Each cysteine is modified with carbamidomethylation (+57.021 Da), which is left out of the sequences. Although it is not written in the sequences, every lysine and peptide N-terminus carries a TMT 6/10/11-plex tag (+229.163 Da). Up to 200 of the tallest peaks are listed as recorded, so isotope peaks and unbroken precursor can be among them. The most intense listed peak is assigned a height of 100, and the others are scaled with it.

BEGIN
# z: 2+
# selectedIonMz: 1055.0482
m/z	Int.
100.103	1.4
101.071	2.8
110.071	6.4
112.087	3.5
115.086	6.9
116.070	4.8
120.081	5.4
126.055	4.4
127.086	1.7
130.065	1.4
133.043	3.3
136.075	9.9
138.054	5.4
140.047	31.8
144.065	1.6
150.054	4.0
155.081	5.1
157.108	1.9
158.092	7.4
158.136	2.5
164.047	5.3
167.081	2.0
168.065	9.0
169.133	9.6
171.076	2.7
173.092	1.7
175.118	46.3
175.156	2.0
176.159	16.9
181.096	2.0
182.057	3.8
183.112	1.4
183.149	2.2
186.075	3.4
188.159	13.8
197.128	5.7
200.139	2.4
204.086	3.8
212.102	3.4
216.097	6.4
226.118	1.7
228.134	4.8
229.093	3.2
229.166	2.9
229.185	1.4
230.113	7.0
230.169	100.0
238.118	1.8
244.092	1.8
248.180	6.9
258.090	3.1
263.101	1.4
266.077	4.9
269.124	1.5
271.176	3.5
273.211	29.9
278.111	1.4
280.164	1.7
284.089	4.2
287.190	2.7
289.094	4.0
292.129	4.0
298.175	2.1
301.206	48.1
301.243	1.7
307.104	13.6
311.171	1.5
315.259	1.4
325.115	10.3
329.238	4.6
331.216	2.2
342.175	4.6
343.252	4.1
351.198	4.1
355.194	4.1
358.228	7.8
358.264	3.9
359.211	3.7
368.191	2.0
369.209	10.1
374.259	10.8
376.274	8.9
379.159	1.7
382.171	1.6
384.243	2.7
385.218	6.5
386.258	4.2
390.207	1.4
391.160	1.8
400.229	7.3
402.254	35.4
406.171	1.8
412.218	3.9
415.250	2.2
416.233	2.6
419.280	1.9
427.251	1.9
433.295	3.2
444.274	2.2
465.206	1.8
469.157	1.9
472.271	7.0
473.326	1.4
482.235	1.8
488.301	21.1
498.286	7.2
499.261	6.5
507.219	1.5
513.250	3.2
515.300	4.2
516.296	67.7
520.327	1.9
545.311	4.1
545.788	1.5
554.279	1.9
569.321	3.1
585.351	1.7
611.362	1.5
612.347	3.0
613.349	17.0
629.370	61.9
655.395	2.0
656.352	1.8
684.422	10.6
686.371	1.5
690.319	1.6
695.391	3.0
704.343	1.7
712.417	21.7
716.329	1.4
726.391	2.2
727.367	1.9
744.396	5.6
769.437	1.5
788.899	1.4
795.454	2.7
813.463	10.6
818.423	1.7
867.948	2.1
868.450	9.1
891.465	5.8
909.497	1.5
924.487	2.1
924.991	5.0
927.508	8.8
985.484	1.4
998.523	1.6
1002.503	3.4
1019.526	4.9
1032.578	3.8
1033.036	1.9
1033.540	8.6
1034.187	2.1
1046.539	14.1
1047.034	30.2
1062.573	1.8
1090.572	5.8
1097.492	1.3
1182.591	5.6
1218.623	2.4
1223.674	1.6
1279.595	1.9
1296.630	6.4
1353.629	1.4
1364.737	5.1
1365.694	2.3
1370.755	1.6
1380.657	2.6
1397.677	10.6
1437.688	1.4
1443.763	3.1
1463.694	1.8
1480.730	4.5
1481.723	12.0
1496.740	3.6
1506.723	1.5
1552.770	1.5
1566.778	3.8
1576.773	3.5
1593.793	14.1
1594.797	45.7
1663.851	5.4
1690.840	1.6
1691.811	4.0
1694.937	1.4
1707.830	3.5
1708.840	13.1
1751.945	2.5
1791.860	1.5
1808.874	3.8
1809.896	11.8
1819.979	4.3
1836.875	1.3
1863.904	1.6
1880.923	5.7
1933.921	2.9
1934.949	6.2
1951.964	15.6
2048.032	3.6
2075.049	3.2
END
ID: ATNPVTNYQFDINNLR
Match probability: 99%
Other candidates: nothing close
Intensity explained: 58% | Species: Nematostella vectensis | Precursor neutral mass: 2108.082 Da
Ions assigned:
y1	175.118
y5	629.370
y6	744.396
y7	891.465
y8	1019.526
y9	1182.591
y10	1296.630
y11	1397.677
y12	1496.740
y15	1808.874
b1	301.206
b2	402.254
b3	516.296
b4	613.349
b5	712.417
b6	813.463
b7	927.508
b8	1090.572
b9	1218.623
b10	1365.694
b11	1480.730
b12	1593.793
y1-H2O	157.108
y1-NH3	158.092
y2-NH3	271.176
y3-NH3	385.218
y4-NH3	499.261
y5-NH3	612.347
y6-H2O	726.391
y6-NH3	727.367
y8-NH3	1002.503
y10-NH3	1279.595
y11-NH3	1380.657
y15-NH3	1791.860
b2-H2O	384.243
b3-H2O	498.286
b5-NH3	695.391
b6-H2O	795.454
b7-H2O	909.497
b11-NH3	1463.694
b12-NH3	1576.773
a1	273.211
a2	374.259
a3	488.301
a4	585.351
a5	684.422
a8	1062.573
parent-NH3 2+	1046.539
PV-CO internal	169.133
PV internal	197.128
IN-CO internal	200.139
NP internal	212.102
TN internal	216.097
IN internal	228.134
NN internal	229.093
FD internal	263.101
NY internal	278.111
PVT-H2O internal	280.164
YQ internal	292.129
PVT internal	298.175
NPV internal	311.171
INN internal	342.175
TNY internal	379.159
QFD internal	391.160
NYQ internal	406.171
TNPV internal	412.218
TNYQ internal	507.219
imm. Q	101.071
imm. R-NH3	112.087
imm. F	120.081
imm. Y	136.075
intact tag	230.169
parent-NH3 2+ M+1	1047.034

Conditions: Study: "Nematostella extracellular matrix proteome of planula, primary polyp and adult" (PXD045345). Source organism: Nematostella vectensis. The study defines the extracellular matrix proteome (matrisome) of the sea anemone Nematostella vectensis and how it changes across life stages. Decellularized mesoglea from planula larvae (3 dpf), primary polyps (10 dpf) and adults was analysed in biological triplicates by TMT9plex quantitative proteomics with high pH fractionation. Experimental condition: material: decellularized mesoglea (extracellular matrix). Enzyme: trypsin. For these measurements the instrument was Q Exactive.